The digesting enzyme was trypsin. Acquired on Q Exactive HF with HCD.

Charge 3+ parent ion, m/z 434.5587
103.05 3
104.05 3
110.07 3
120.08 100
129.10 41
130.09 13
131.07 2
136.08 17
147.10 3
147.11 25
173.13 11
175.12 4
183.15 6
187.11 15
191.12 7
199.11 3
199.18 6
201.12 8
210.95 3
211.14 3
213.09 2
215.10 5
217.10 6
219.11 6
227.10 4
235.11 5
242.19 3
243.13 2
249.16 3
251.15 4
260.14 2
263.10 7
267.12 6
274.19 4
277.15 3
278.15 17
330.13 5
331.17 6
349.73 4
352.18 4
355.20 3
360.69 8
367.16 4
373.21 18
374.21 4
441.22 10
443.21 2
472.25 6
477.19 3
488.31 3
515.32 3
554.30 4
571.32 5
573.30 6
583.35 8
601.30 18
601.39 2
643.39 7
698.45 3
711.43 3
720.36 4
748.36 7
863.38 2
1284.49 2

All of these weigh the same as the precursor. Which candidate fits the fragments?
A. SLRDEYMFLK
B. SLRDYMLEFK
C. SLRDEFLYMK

Candidate C. Counting the matched b and y ions gives 4 for A, 3 for B and 8 for C.

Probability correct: 0.99
Fragment assignments: 120.08 (immonium F) | 129.10 (y1-H2O) | 147.11 (y1) | 601.30 (b5) | 136.08 (immonium Y) | 278.15 (y2) | 130.09 (y1-NH3) | 173.13 (a2) | 441.22 (y3) | 201.12 (b2) | 748.36 (b6) | 573.30 (a5) | 472.25 (b4) | 554.30 (y4) | 720.36 (a6) | 249.16 (int(LY-CO)) | 104.05 (immonium M) | 277.15 (int(LY)) | 260.14 (y2-H2O)